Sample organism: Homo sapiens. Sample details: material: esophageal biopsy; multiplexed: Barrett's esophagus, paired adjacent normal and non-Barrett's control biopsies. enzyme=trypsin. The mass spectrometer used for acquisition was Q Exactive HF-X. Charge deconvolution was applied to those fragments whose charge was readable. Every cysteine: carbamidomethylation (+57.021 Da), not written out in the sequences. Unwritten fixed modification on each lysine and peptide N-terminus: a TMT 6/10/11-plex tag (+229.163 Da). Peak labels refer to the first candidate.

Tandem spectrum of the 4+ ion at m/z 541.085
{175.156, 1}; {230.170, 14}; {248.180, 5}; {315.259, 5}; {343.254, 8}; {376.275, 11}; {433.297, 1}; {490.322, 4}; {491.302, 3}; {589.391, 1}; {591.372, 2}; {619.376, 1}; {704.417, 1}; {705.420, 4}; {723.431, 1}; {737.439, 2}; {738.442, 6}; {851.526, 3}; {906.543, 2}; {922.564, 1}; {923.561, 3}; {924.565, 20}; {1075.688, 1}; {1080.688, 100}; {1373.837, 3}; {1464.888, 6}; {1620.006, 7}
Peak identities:
m/z 230.170: cleaved tag
m/z 376.275: y(1)
m/z 922.564: y(13)-NH3++
m/z 1075.688: y(5)
m/z 1373.837: y(8)-NH3
Candidate: AGVNTVTTLVENKK 60% or other 40%